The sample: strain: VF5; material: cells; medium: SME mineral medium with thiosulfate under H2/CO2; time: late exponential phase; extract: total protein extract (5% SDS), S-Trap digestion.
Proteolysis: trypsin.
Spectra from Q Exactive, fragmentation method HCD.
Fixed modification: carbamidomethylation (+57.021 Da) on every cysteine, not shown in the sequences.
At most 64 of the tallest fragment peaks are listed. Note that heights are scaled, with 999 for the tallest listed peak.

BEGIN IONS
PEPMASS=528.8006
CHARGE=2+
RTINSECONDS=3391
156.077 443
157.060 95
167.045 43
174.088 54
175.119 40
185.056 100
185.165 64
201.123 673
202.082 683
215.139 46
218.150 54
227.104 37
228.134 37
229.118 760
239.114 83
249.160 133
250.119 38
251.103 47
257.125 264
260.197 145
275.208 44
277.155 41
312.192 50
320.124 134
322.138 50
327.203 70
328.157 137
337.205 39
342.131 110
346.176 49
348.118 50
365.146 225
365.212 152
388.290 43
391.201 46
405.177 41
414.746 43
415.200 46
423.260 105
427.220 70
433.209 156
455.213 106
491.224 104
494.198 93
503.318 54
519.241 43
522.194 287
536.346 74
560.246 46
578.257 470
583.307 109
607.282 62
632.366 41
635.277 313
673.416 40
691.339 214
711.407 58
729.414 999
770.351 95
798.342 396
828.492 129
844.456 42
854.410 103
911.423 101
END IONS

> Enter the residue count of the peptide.
Length: 9 residues.

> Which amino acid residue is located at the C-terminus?
Lysine, i.e. K.

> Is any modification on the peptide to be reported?
No reportable modification.

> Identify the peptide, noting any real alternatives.
DLVPEDLKK
Posterior probability: 0.99

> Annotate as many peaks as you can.
- 729.41: y6
- 229.12: b2
- 201.12: a2
- 365.21: y6²⁺
- 828.49: y7
- 342.13: internal PED
- 583.31: internal PEDLK
- 455.21: internal PEDL
- 711.41: y6-H2O
- 503.32: y4
- 275.21: y2
- 388.29: y3
- 414.75: y7²⁺
- 632.37: y5

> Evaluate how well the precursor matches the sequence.
The calculated m/z equals 528.8004; accordingly, the error equals +0.4 ppm.